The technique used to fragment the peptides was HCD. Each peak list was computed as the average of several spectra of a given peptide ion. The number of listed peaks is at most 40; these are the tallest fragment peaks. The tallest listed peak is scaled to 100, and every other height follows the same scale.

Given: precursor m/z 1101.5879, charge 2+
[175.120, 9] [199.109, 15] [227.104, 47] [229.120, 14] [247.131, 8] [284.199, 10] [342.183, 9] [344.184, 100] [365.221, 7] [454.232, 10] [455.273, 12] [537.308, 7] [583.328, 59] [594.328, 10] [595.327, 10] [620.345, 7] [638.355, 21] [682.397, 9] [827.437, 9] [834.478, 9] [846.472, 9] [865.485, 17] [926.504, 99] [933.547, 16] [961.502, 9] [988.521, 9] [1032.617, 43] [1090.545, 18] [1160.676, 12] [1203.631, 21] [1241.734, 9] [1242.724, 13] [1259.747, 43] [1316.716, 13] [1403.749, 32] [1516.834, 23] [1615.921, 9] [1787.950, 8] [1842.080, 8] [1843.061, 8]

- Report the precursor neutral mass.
  Mass (neutral) 2201.161 Da, computed as (m/z − 1.00728) × 2.

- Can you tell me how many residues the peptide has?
  20 residues long.

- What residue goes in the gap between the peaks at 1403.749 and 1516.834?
  The residue matching the gap of 113.085 is leucine or isoleucine (L/I), residue mass 113.084.

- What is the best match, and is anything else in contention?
  ILGMGDVLSLIEDIESKVDR
Probability: 99%

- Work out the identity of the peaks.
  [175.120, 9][y1] [199.109, 15][unassigned] [227.104, 47][unassigned] [229.120, 14][unassigned] [247.131, 8][unassigned] [284.199, 10][b3] [342.183, 9][unassigned] [344.184, 100][unassigned] [365.221, 7][unassigned] [454.232, 10][unassigned] [455.273, 12][unassigned] [537.308, 7][unassigned] [583.328, 59][unassigned] [594.328, 10][unassigned] [595.327, 10][unassigned] [620.345, 7][unassigned] [638.355, 21][unassigned] [682.397, 9][unassigned] [827.437, 9][unassigned] [834.478, 9][unassigned] [846.472, 9][y7] [865.485, 17][unassigned] [926.504, 99][unassigned] [933.547, 16][unassigned] [961.502, 9][y8] [988.521, 9][y18²⁺] [1032.617, 43][unassigned] [1090.545, 18][y9] [1160.676, 12][unassigned] [1203.631, 21][y10] [1241.734, 9][unassigned] [1242.724, 13][unassigned] [1259.747, 43][unassigned] [1316.716, 13][y11] [1403.749, 32][y12] [1516.834, 23][y13] [1615.921, 9][unassigned] [1787.950, 8][y16] [1842.080, 8][unassigned] [1843.061, 8][unassigned]